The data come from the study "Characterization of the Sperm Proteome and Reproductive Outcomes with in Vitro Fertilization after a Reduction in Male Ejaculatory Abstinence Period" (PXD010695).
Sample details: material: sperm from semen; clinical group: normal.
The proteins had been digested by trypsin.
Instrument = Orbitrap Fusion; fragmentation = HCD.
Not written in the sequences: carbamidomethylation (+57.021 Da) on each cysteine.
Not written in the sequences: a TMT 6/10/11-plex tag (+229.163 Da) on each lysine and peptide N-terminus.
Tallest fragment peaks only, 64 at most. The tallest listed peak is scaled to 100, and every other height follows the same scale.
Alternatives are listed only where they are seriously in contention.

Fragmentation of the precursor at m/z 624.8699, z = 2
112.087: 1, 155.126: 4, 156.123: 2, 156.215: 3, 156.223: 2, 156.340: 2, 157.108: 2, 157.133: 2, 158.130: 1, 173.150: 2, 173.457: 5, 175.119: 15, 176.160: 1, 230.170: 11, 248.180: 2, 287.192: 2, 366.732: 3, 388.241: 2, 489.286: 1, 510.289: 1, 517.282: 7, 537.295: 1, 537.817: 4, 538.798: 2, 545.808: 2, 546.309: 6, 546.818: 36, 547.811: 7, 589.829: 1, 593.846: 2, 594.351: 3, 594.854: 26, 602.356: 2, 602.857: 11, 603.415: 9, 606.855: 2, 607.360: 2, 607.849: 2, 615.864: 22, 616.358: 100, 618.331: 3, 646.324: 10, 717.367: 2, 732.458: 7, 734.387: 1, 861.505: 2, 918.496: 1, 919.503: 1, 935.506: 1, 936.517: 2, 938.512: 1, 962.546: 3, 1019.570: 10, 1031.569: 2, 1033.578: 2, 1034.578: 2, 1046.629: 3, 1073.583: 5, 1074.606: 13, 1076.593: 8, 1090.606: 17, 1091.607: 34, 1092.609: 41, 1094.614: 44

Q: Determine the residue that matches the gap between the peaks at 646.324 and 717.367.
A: The residue matching the gap of 71.043 is alanine (A), residue mass 71.037.

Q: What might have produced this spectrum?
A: GTEEAKR
Est. probability: 0.99
Other candidates: nothing close

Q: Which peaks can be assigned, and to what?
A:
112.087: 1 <imm R-NH3>, 155.126: 4 <?>, 156.123: 2 <?>, 156.215: 3 <?>, 156.223: 2 <?>, 156.340: 2 <?>, 157.108: 2 <y1-H2O>, 157.133: 2 <?>, 158.130: 1 <?>, 173.150: 2 <?>, 173.457: 5 <?>, 175.119: 15 <y1>, 176.160: 1 <?>, 230.170: 11 <tag ion>, 248.180: 2 <?>, 287.192: 2 <b1>, 366.732: 3 <y4++>, 388.241: 2 <b2>, 489.286: 1 <a3>, 510.289: 1 <?>, 517.282: 7 <b3>, 537.295: 1 <?>, 537.817: 4 <b6++>, 538.798: 2 <?>, 545.808: 2 <?>, 546.309: 6 <?>, 546.818: 36 <?>, 547.811: 7 <?>, 589.829: 1 <?>, 593.846: 2 <?>, 594.351: 3 <?>, 594.854: 26 <?>, 602.356: 2 <?>, 602.857: 11 <?>, 603.415: 9 <y3>, 606.855: 2 <?>, 607.360: 2 <?>, 607.849: 2 <?>, 615.864: 22 <precursor-H2O++>, 616.358: 100 <precursor-NH3++>, 618.331: 3 <a4>, 646.324: 10 <b4>, 717.367: 2 <b5>, 732.458: 7 <y4>, 734.387: 1 <?>, 861.505: 2 <y5>, 918.496: 1 <?>, 919.503: 1 <?>, 935.506: 1 <?>, 936.517: 2 <?>, 938.512: 1 <?>, 962.546: 3 <y6>, 1019.570: 10 <?>, 1031.569: 2 <?>, 1033.578: 2 <?>, 1034.578: 2 <?>, 1046.629: 3 <?>, 1073.583: 5 <?>, 1074.606: 13 <?>, 1076.593: 8 <?>, 1090.606: 17 <?>, 1091.607: 34 <?>, 1092.609: 41 <?>, 1094.614: 44 <?>